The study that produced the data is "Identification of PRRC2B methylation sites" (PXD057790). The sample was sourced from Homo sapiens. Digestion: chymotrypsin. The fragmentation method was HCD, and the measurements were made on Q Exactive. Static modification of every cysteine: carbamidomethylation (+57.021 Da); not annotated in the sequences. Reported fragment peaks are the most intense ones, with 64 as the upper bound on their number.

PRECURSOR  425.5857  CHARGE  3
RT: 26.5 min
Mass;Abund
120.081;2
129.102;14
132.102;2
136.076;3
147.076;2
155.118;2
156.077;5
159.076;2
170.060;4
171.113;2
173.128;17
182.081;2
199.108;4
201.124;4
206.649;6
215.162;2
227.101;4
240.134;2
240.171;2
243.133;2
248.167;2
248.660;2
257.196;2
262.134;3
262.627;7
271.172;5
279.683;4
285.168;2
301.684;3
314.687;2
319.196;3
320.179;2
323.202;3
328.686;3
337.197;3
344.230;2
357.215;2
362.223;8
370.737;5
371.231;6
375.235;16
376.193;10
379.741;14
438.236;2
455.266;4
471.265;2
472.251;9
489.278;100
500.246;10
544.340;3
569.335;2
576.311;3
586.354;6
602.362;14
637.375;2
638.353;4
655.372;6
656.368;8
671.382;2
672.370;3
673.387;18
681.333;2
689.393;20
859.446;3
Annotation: 129.102 b2^2+, 132.102 y1, 173.128 internal-SL-CO, 201.124 internal-SL, 240.171 b2-NH3, 243.133 internal-LE, 257.196 b2, 285.168 b5-NH3^2+, 301.684 y5^2+, 328.686 b6-NH3^2+, 337.197 b6^2+, 344.230 b3, 375.235 y3, 471.265 y4-H2O, 472.251 y4-NH3, 489.278 y4, 586.354 b5, 602.362 y5, 655.372 b6-H2O, 671.382 y6-H2O, 672.370 y6-NH3, 673.387 b6, 689.393 y6
Candidates: {"KKSLESINSRL": "99%"}
Mods: none | Elemental formula: C54H99N17O18 | Error: -0.1 ppm | Share of listed intensity explained: 60% | Cleavages seen: 7 of 10 | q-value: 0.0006 | Protein: Large ribosomal subunit protein eL30 (RPL30, P62888) | Location: 8-18 | Taxon: Homo sapiens | Residues the ladder does not order: L4-E5, S9-R10